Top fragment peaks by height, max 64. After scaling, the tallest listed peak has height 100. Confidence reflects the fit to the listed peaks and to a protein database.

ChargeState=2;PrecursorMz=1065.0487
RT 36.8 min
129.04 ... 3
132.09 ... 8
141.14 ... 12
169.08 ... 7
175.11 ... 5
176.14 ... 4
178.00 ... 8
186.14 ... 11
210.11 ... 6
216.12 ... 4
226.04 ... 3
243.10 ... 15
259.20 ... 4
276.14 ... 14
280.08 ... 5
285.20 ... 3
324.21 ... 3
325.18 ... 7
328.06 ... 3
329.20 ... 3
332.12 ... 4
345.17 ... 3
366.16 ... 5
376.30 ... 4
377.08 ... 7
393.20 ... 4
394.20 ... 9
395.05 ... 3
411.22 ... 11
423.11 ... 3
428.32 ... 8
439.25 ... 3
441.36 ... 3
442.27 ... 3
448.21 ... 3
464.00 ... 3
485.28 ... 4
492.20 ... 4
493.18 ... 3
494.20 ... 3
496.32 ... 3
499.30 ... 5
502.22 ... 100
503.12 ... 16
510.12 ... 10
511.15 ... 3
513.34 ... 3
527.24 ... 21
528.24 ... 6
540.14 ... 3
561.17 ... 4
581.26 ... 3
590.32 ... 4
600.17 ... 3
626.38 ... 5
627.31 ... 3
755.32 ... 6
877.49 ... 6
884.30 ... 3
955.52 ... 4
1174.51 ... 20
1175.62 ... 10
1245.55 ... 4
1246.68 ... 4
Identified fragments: 175.11: y1 +R, 276.14: y2 +T, 502.22: y4 +PE, 877.49: y7 +FLD, 1174.51: y10 +PSI, 1245.55: y11 +A, 243.10: b2 +NQ, 428.32: b3 +K[+57.0215], 527.24: b4 +V, 626.38: b5 +V, 755.32: b6 +E, 884.30: b7 +E, 955.52: b8 +A, 259.20: y2-NH3, 485.28: y4-NH3, 600.17: y5-NH3, 226.04: b2-NH3, 411.22: b3-NH3, 510.12: b4-NH3, 499.30: a4, 503.12: y4 M+1, 511.15: b4-NH3 M+1, 528.24: b4 M+1, 1175.62: y10 M+1, 1246.68: y11 M+1
Putative peptide: NQK[+57.0215]VVEEAPSIFLDPETR, very likely
Modified residues: carbamidomethylation on K3
Formula: C93H149N25O32
Error: +1.3 ppm
Neutral mass: 2128.083 Da
Order taken from the database: N1-Q2, P9-I11, F12-D14, P15-E16

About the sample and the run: Derived from Rattus norvegicus. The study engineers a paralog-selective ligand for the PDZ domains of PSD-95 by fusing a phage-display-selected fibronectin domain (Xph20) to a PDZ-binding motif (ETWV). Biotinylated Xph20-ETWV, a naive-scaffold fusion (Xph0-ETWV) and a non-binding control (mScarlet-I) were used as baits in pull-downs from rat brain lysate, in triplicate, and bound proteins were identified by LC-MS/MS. Recorded for this sample: strain: Sprague-Dawley; material: brain lysate pull-down; extract: streptavidin pull-down, in-gel tryptic digest. Digestion of the proteins employed trypsin. Instrument and fragmentation method: Orbitrap Fusion Lumos, HCD. Fragments were measured at unit resolution, so match them within 0.5 m/z.